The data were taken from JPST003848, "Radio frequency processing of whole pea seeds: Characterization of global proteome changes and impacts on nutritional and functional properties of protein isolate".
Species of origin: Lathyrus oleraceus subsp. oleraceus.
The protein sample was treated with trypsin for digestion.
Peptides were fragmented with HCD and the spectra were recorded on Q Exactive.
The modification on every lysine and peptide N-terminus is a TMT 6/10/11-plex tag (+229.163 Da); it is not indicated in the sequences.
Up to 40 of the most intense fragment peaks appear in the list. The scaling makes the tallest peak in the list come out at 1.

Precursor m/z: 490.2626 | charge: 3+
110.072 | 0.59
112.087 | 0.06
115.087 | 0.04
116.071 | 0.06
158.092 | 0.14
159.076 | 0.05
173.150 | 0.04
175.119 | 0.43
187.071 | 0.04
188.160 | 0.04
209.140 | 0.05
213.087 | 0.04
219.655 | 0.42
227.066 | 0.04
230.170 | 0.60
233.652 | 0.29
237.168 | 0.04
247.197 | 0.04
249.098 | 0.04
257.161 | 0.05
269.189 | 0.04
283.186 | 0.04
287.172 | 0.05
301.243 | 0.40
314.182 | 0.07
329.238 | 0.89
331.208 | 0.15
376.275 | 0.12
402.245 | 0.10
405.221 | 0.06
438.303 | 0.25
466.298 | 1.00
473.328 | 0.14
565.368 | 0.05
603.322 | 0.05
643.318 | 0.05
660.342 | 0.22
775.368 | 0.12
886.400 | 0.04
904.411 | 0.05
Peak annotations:
* 110.07 = immonium H
* 112.09 = immonium R-NH3
* 158.09 = y1-NH3
* 159.08 = int. SA
* 175.12 = y1
* 230.17 = whole tag
* 233.65 = b2++
* 257.16 = y2-NH3
* 283.19 = b3++
* 301.24 = a1
* 314.18 = y3-NH3
* 329.24 = b1
* 331.21 = y3
* 402.25 = y4
* 405.22 = b5++
* 438.30 = a2
* 466.30 = b2
* 565.37 = b3
* 603.32 = y6
* 643.32 = y7-NH3
* 660.34 = y7
* 775.37 = y8
* 886.40 = y9-H2O
* 904.41 = y9
Best hit: VHVEDGNSAGVR
Match probability: 0.99
Also possible: none close
Formula: C58[13C]4H102N19[15N]O21; Calculated monoisotopic mass: 1467.7633 Da; Bonds covered: 9 of 11; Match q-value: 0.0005; Protein match: PB1 domain-containing protein (KIW84_066001, A0A9D5A842); Protein positions: 278-289; Taxon: Pisum sativum